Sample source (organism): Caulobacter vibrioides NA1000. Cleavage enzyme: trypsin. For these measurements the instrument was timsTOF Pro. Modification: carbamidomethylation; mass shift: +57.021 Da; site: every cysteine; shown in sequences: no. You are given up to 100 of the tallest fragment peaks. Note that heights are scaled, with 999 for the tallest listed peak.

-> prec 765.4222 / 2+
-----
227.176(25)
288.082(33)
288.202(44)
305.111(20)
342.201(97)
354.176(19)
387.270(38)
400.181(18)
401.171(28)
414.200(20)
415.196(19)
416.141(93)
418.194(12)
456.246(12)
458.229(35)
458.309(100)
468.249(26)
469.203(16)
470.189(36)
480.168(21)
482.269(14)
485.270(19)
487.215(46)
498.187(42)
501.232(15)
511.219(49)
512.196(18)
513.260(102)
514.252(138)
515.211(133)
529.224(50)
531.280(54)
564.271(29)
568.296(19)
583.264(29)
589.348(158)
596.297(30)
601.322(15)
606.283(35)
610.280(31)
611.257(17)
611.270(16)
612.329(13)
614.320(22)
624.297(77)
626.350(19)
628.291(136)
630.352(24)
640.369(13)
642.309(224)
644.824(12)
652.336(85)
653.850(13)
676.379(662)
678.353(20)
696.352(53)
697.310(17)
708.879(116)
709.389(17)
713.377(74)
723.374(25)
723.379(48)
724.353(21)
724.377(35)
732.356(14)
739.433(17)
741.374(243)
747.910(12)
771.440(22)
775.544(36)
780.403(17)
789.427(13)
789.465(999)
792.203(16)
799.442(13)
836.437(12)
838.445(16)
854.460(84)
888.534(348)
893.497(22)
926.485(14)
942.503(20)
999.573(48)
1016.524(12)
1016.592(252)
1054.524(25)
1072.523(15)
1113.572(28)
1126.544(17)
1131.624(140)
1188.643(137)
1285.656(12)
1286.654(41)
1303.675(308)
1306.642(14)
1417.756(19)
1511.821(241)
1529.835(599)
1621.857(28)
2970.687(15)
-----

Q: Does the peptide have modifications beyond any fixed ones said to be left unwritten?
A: Nope.

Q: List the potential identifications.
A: {"LLDGDQVISMAVLR": "99%"}

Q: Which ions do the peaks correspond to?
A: 227.176 b2, 288.082 internal-DGD, 288.202 y2, 342.201 b3, 387.270 y3, 400.181 internal-GDQV, 416.141 internal-DGDQ, 456.246 internal-DQVI, 458.309 y4, 514.252 b5, 589.348 y5, 624.297 b6-H2O, 642.309 b6, 652.336 y12²⁺, 676.379 y6, 708.879 y13²⁺, 713.377 a7, 723.374 b7-H2O, 724.353 b7-NH3, 741.374 b7, 789.465 y7, 854.460 b8, 888.534 y8, 999.573 y9-NH3, 1016.592 y9, 1054.524 b10-H2O, 1072.523 b10, 1126.544 b11-NH3, 1131.624 y10, 1188.643 y11, 1285.656 y12-H2O, 1286.654 y12-NH3, 1303.675 y12, 1529.835 prec